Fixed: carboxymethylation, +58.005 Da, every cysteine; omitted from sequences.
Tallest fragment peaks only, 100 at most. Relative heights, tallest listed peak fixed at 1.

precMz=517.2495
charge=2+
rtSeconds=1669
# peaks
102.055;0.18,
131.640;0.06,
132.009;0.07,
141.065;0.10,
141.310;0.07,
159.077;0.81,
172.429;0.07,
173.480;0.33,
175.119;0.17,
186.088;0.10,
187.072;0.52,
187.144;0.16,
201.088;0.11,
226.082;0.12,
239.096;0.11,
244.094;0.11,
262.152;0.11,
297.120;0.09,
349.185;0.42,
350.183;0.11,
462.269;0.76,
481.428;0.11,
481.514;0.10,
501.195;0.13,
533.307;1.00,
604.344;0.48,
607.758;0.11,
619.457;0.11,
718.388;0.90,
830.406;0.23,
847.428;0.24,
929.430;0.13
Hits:
#1 DAENAALSSR (99%)
Modifications: none | Calculated monoisotopic mass: 1032.4836 Da | Precursor mass error: +0.8 ppm | Intensity explained: 79% | Backbone bonds with an ion: 8 of 9 | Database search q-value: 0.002 | Protein: MYH6_7 (MEDL_36678, A0A8S3SV11) | Protein positions: 1124-1133 | Taxon: Mytilus edulis
Annotation: 175.119 = y1+; 262.152 = y2+; 349.185 = y3+; 462.269 = y4+; 533.307 = y5+; 604.344 = y6+; 718.388 = y7+; 847.428 = y8+; 187.072 = b2+; 501.195 = b5+; 830.406 = y8-NH3+; 159.077 = a2+; 186.088 = int. NA; 201.088 = int. AE; 226.082 = int. EN-H2O; 244.094 = int. EN; 102.055 = imm(E)

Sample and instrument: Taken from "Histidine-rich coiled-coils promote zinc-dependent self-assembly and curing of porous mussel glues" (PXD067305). In terms of species, the sample is from Mytilus edulis. Digestion: trypsin. The peptides were measured on Orbitrap Fusion.